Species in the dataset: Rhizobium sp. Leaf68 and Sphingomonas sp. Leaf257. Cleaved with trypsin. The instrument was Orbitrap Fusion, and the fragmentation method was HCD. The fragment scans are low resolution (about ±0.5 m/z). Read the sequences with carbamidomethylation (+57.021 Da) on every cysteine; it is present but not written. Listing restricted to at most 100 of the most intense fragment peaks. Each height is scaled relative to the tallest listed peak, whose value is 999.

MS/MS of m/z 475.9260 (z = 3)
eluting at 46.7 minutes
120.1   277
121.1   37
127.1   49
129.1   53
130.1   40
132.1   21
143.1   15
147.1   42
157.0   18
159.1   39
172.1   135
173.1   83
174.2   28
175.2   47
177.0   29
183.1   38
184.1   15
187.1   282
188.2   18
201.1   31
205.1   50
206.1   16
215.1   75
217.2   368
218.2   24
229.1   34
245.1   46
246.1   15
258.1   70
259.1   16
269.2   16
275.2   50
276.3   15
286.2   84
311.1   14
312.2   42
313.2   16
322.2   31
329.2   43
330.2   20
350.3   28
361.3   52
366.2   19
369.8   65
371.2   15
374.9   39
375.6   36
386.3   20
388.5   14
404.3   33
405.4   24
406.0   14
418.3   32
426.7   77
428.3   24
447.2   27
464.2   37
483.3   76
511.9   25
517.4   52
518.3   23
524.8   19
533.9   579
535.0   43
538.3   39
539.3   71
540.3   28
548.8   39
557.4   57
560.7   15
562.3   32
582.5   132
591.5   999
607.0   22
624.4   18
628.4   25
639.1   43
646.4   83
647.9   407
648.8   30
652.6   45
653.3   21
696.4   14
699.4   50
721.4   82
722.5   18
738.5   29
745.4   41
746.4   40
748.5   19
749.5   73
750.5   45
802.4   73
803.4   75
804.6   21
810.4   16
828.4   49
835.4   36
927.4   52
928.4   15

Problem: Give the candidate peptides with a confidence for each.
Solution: {"MLDTLNPGRVPGR": 0.99}

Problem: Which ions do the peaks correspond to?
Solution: 591.5 y11^2; 533.9 y10^2; 647.9 y12^2; 217.2 a2; 582.5 y11-H2O^2; 721.4 y7-NH3; 175.2 y1; 245.1 b2; 329.2 y3; 738.5 y7; 428.3 y4; 722.5 y7-NH3 13C

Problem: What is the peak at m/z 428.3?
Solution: m/z 428.3: y4, the last 4 residues (VPGR), charge 1+.

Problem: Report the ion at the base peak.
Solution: It is y11^2 at m/z 591.5: the last 11 residues (DTLNPGRVPGR), charge 2+.